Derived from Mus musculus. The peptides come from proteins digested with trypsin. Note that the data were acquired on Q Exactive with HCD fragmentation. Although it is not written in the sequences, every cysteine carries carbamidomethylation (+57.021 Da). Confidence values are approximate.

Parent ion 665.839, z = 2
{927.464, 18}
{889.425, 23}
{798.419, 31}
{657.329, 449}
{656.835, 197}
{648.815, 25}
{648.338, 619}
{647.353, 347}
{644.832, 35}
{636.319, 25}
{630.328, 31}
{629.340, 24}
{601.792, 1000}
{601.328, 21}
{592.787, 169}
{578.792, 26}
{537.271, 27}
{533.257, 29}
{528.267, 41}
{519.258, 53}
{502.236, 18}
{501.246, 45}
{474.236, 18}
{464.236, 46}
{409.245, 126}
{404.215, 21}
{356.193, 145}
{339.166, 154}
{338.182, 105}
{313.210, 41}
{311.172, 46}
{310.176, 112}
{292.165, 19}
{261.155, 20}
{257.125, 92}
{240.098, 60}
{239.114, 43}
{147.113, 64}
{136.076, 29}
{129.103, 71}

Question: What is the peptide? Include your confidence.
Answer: RREGLGEEQEK (99%)

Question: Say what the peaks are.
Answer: {"129.103": "y1-H2O", "147.113": "y1", "313.210": "b2", "404.215": "y3", "464.236": "b8 2+", "519.258": "b9-H2O 2+", "528.267": "b9 2+", "533.257": "y4", "592.787": "b10 2+", "656.835": "precursor-H2O 2+", "657.329": "precursor-NH3 2+", "798.419": "b7", "889.425": "y8", "927.464": "b8"}

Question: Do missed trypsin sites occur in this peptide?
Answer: Total missed: 2 (after R1 and R2).

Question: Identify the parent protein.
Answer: Sterol O-acyltransferase 2 (Soat2, O88908), residues 10 to 20.

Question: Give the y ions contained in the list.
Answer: y1, y3, y4 and y8.

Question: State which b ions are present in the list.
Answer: b2, b7, b8, b9 and b10.